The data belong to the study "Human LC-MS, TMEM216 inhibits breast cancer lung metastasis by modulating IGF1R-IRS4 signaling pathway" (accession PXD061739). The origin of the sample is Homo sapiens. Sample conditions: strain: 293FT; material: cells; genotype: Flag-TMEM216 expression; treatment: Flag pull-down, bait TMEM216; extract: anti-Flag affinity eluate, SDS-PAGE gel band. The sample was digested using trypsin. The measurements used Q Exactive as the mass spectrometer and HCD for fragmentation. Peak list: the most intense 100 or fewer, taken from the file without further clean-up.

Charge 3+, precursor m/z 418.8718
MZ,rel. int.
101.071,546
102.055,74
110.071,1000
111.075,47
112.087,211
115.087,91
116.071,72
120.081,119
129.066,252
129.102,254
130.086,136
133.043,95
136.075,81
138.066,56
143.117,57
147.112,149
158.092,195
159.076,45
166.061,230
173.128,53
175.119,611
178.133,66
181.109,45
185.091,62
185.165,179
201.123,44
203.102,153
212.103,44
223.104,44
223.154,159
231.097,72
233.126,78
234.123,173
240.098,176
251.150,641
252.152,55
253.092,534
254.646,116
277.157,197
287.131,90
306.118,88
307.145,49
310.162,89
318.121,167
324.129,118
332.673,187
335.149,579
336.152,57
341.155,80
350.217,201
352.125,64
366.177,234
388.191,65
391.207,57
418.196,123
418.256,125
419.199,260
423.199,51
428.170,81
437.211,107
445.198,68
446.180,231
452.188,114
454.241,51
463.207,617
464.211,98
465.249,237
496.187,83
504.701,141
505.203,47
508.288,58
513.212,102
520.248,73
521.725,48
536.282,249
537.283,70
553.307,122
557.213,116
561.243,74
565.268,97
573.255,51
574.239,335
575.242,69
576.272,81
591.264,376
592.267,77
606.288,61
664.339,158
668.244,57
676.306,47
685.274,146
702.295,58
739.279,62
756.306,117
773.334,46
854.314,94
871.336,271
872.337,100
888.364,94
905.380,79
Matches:
* VLHDAQQQC(cam)R (prob. 0.99)
Mods: carbamidomethylation on C9 | Formula: C50H83N19O17S | Error: +0.1 ppm | Matched intensity: 61% | Cleavages seen: 8 of 9 | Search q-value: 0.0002 | Species: Homo sapiens | Order not shown by the fragments: V1-L2
Labelled peaks: 175.119 -> y1, 335.149 -> y2, 463.207 -> y3, 591.264 -> y4, 905.380 -> y7, 521.725 -> y8 2+, 350.217 -> b3, 465.249 -> b4, 233.126 -> b4 2+, 536.282 -> b5, 664.339 -> b6, 332.673 -> b6 2+, 158.092 -> y1-NH3, 318.121 -> y2-NH3, 445.198 -> y3-H2O, 446.180 -> y3-NH3, 573.255 -> y4-H2O, 574.239 -> y4-NH3, 702.295 -> y5-NH3, 773.334 -> y6-NH3, 888.364 -> y7-NH3, 513.212 -> y8-NH3 2+, 388.191 -> b7-NH3 2+, 185.165 -> a2, 508.288 -> a5, 223.154 -> LH-CO internal, 251.150 -> LH internal, 253.092 -> HD internal, 324.129 -> HDA internal, 366.177 -> LHD internal, 437.211 -> LHDA internal, 452.188 -> HDAQ internal, 101.071 -> immonium Q, 110.071 -> immonium H, 112.087 -> immonium R-NH3, 133.043 -> immonium C(cam), 111.075 -> immonium H iso1, 252.152 -> LH internal iso1, 336.152 -> y2 iso1, 464.211 -> y3 iso1, 537.283 -> b5 iso1, 575.242 -> y4-NH3 iso1, 592.267 -> y4 iso1